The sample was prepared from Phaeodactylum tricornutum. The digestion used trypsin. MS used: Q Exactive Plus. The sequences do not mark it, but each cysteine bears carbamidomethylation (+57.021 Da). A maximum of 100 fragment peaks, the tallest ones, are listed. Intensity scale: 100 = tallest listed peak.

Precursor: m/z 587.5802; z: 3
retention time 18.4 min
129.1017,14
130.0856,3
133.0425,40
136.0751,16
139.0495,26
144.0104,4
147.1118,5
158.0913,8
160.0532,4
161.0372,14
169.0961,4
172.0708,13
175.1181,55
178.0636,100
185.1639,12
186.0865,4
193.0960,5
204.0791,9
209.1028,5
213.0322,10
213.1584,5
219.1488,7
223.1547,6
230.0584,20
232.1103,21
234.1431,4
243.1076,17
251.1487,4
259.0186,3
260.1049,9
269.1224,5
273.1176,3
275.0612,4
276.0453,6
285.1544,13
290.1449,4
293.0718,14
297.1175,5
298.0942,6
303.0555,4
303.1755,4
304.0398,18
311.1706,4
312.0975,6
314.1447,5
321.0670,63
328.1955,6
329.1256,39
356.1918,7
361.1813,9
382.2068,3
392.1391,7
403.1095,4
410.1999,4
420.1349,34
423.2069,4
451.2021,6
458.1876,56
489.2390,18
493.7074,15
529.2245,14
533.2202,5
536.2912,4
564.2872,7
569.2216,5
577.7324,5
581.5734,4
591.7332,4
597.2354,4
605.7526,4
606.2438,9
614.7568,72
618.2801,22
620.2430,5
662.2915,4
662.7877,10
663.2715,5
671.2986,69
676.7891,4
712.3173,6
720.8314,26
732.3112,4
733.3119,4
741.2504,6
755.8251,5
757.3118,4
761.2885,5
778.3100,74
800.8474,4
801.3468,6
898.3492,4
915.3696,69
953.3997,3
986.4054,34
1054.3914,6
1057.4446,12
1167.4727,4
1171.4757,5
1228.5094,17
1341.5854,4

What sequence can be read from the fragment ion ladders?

In neutral form, the 3+ precursor at m/z 587.5802 has a mass of 1759.719 Da.

Take water plus a proton (19.018) as the start and read the y series from the C-terminus:
y1 175.1181: +156.1003 = R
y2 290.1449: +115.0268 = D
y3 361.1813: +71.0364 = A
y4 489.2390: +128.0577 = Q
y5 618.2801: +129.0411 = E
y6 778.3100: +160.0299 = C(+57.02)
y7 915.3696: +137.0596 = H
y8 986.4054: +71.0358 = A
y9 1057.4446: +71.0392 = A
y10 1171.4757: +114.0311 = N
y11 1228.5094: +57.0337 = G
y12 1341.5854: +113.0760 = L/I
Whole peptide (MH+) minus the last y ion: 419.14 = an open gap

b series, reading in from the N-terminus, initial value a proton (1.007):
b2 321.0670: +320.0597 = a mass that would fit C(+57.02) + C(+57.02)
b3 420.1349: +99.0679 = V
b4 533.2202: +113.0853 = L/I

Sequence with mass gaps: [gap 320.0597]VLGNAAHCEQADR. L = Leu or Ile.

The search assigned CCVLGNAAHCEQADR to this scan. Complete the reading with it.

C[Carbamidomethyl]C[Carbamidomethyl] weighs 320.061, for the gap of 320.0597.
Whole peptide: calculated 1759.719 Da, measured 1759.719.

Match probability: 0.99
Interpreted peaks:
ion	m/z
y_1	175.1181
y_2	290.1449
y_3	361.1813
y_4	489.2390
y_5	618.2801
y_6	778.3100
y_7	915.3696
y_7^2	458.1876
y_8	986.4054
y_8^2	493.7074
y_9	1057.4446
y_9^2	529.2245
y_10	1171.4757
y_11	1228.5094
y_11^2	614.7568
y_12	1341.5854
y_12^2	671.2986
y_13^2	720.8314
y_14^2	800.8474
b_2	321.0670
b_3	420.1349
b_4	533.2202
y_1-NH3	158.0913
y_2-NH3	273.1176
y_6-NH3	761.2885
y_7-NH3	898.3492
y_10-NH3^2	577.7324
y_11-H2O^2	605.7526
y_11-NH3^2	606.2438
y_12-H2O^2	662.2915
y_12-NH3^2	662.7877
y_13-NH3^2	712.3173
b_2-H2O	303.0555
b_7-H2O	757.3118
a_1	133.0425
a_2	293.0718
a_3	392.1391
prec-H2O^3	581.5734
int(GN)	172.0708
int(VL-CO)	185.1639
int(NA)	186.0865
int(AH)	209.1028
int(VL)	213.1584
int(CV-CO)	232.1103
int(GNA)	243.1076
int(CV)	260.1049
int(LGN)	285.1544
int(HC)	298.0942
int(GNAA)	314.1447
int(LGNA)	356.1918
y_14^2 isotope	801.3468